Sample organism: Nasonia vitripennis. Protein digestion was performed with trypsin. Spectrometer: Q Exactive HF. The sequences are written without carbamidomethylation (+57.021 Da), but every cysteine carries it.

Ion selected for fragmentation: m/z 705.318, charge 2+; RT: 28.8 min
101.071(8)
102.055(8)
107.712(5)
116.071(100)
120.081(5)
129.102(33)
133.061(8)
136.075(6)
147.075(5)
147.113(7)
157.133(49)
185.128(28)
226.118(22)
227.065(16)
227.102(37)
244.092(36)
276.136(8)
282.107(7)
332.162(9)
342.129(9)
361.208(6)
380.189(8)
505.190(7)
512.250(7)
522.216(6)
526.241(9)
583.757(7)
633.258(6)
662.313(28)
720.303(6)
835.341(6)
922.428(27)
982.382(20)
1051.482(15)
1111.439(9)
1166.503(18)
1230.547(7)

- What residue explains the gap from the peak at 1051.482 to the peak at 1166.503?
  gap=115.021; residue=aspartate (D); residue mass=115.027

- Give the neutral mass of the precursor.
  1408.621 Da, i.e. (m/z − 1.00728) × 2.

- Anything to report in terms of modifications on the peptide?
  Yes, it is modified: oxidation on M3.

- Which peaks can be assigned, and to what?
  y1 = 116.071, y7 = 835.341, b2 = 185.128, b3 = 332.162, b6 = 662.313, b7++ = 380.189, b8 = 922.428, b9 = 1051.482, b9++ = 526.241, b10 = 1166.503, b10++ = 583.757, y2-H2O = 226.118, y2-NH3 = 227.102, y3-NH3 = 342.129, y5-H2O = 633.258, a2 = 157.133, int DQ = 244.092, int M[+15.9949]K = 276.136, int PYED = 505.190, imm. Q = 101.071, imm. E = 102.055, imm. Y = 136.075

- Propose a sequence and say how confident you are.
  1. ALM[+15.9949]KDSPYEDQP (99%)

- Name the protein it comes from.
  Aldehyde dehydrogenase domain-containing protein (100113596, A0A7M7QFQ1), residues 645 to 656.

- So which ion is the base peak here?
  m/z 116.071 corresponds to y1, i.e. the last residue (P), charge 1+.